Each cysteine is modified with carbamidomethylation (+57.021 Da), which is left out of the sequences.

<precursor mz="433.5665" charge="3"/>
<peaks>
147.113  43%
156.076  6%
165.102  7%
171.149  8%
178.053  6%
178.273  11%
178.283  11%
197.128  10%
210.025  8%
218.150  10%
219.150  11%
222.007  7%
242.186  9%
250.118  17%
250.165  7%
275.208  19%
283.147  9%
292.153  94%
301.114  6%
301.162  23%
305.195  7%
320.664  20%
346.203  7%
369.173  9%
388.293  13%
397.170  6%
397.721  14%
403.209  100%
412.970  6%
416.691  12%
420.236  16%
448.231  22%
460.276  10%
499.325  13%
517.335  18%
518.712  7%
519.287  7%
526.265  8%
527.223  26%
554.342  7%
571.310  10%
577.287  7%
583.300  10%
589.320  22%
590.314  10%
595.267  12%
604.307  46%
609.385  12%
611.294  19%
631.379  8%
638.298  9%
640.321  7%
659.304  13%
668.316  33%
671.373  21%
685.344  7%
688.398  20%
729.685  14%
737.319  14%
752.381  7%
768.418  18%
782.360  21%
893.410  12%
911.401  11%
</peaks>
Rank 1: GSRFYGNELKK, 99%
Modified residues: none
Chemical formula: C58H91N17O17
Share of listed intensity explained: 32%
Bond coverage: 8 of 10
Identified fragments: 147.113 is y1; 250.165 is y4-H2O²⁺; 275.208 is y2; 301.114 is internal GNE; 301.162 is b3; 388.293 is y3; 420.236 is a4; 448.231 is b4; 499.325 is y4-H2O; 517.335 is y4; 583.300 is a5; 611.294 is b5; 631.379 is y5; 640.321 is a6; 668.316 is b6; 671.373 is y6-NH3; 688.398 is y6; 782.360 is b7; 911.401 is b8

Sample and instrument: Organisms in this study: Homo sapiens and Mus musculus. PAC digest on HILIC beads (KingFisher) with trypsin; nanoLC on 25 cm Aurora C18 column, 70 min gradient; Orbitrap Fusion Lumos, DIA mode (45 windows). The sample: genotype: JMJD5 wild type. Digestion: trypsin. Tandem mass spectra were obtained on Orbitrap Fusion Lumos by means of HCD fragmentation.